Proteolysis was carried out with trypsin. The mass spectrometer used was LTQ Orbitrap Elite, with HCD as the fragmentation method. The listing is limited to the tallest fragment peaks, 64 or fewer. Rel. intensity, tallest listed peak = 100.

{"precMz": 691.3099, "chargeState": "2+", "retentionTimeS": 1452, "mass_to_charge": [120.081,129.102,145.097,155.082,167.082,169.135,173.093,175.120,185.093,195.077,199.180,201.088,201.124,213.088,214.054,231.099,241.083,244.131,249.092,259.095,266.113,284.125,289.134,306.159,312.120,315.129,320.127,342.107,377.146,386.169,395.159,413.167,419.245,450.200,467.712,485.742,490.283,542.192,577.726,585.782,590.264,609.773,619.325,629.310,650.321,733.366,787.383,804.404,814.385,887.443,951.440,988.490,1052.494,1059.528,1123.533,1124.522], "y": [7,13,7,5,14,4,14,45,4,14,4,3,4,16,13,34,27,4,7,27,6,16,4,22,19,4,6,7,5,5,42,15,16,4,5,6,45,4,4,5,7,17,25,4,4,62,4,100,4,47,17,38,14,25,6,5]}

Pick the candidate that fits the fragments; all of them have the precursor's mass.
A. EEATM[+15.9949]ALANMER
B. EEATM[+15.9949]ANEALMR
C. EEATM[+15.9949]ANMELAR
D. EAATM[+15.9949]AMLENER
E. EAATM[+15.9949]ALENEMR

EEATM[+15.9949]ANEALMR, labeled B.

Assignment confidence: 0.99
Peak labels:
mz,ion
145.097,internal AT-CO
155.082,internal AT-H2O
173.093,internal AT
175.120,y1
201.088,internal EA
231.099,a2
241.083,b2-H2O
249.092,internal TM[+15.9949]
259.095,b2
289.134,y2-NH3
306.159,y2
312.120,b3-H2O
315.129,internal ANE
320.127,internal ATM[+15.9949]
386.169,internal ANEA
413.167,b4-H2O
419.245,y3
467.712,y8-NH3^2+
490.283,y4
619.325,y5
733.366,y6
787.383,y7-NH3
804.404,y7
887.443,y8-CH4SO
951.440,y8
988.490,y9-CH4SO
1052.494,y9
1059.528,y10-CH4SO
1123.533,y10